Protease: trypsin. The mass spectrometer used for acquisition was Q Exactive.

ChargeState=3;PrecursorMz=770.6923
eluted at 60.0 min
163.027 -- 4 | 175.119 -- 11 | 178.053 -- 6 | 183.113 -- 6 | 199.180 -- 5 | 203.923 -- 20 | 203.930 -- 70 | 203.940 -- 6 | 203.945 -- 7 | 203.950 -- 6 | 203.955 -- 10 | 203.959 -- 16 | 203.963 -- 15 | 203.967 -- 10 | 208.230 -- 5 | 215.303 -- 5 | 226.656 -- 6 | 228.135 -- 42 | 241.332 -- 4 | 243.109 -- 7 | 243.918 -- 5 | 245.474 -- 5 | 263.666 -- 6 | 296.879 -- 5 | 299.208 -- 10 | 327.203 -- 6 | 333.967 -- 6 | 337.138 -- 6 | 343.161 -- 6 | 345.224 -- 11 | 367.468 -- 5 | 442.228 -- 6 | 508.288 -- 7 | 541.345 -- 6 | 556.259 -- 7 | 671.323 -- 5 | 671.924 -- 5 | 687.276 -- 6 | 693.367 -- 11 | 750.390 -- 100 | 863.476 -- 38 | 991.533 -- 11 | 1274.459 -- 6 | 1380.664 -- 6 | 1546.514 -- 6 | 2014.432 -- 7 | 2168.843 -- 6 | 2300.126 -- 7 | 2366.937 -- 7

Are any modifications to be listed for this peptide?
Yes, it has oxidation on M10.

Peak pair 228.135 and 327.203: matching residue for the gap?
Gap 99.068: valine (V), residue mass 99.068.

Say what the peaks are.
175.119 y1
345.224 y3
508.288 y4
693.367 y6
750.390 y7
863.476 y8
991.533 y9
1380.664 y12
228.135 b3
327.203 b4
442.228 b5
299.208 a4
243.109 int NQ
343.161 int GAVD

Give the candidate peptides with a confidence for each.
1) VGAVDMDNQM[+15.9949]NQQLGGQYGIR (85%)
2) VGAVDM[+15.9949]DNQMNQQLGGQYGIR (10%)
Positional isomers that this scan does not fully resolve.

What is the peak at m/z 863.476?
The signal at m/z 863.476 is annotated y8: the last 8 residues (LGGQYGIR), charge 1+.

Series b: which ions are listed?
b3, b4 and b5.

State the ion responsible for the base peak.
mz=750.390; ion=y7; description=the last 7 residues (GGQYGIR), charge 1+

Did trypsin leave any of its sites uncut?
Missed sites: 0.